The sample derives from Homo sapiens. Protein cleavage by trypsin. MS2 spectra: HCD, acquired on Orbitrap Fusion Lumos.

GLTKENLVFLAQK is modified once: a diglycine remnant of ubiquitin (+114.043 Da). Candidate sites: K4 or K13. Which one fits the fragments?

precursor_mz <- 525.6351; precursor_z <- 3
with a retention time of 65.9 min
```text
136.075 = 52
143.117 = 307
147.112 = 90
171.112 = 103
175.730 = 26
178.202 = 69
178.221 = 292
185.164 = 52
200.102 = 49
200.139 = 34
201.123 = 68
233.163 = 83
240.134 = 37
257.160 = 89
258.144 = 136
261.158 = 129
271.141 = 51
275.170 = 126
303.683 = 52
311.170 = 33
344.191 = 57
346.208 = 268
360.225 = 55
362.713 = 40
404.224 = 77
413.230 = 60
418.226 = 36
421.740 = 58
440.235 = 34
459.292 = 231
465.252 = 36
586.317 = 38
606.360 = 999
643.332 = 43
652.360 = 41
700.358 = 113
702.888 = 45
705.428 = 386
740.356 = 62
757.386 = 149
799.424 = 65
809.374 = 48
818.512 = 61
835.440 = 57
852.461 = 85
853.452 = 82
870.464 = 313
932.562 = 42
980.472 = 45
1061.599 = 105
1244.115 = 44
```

K4 accounts for y5+ at 606.360, y6+ at 705.428 and b7+ at 870.464, which K13 cannot do. Site assignment: K4 (GLTK[GG]ENLVFLAQK).

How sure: firm
Annotation: 143.117 is a2+; 147.112 is y1+; 171.112 is b2+; 200.102 is internal AQ; 233.163 is internal FL-CO; 257.160 is y2-H2O+; 258.144 is y2-NH3+; 261.158 is internal FL; 275.170 is y2+; 303.683 is y5++; 344.191 is internal TK[GG]; 346.208 is y3+; 360.225 is internal LVF; 459.292 is y4+; 586.317 is internal LTK[GG]E; 606.360 is y5+; 643.332 is b5+; 652.360 is y10++; 702.888 is y11++; 705.428 is y6+; 740.356 is b6-NH3+; 757.386 is b6+; 818.512 is y7+; 852.461 is b7-H2O+; 853.452 is b7-NH3+; 870.464 is b7+; 932.562 is y8+; 1061.599 is y9+